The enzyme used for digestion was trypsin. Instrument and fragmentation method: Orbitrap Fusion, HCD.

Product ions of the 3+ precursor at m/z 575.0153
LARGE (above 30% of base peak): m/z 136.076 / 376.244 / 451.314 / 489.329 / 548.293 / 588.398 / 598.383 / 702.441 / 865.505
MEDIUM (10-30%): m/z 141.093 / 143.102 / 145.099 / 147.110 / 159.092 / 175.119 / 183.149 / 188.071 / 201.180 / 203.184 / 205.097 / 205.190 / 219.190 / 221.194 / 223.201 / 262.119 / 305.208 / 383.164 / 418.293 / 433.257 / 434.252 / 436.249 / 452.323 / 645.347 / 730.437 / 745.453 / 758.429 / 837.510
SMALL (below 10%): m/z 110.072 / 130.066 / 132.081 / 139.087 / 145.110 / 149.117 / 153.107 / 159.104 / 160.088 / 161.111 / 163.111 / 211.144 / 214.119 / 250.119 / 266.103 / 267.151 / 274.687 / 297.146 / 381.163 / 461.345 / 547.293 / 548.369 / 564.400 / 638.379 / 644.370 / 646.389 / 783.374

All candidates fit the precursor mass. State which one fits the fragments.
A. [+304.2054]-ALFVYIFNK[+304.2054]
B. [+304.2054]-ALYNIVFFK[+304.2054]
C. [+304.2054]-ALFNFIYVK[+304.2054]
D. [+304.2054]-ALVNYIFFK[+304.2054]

D - [+304.2054]-ALVNYIFFK[+304.2054].

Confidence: secure
Peaks accounted for:
imm(Y) 136.076
int(VN) 214.119
whole tag 305.208
b1 376.244
y1 451.314
b2 489.329
b3 588.398
y2 598.383
b4 702.441
y3 745.453
a5 837.510
b5 865.505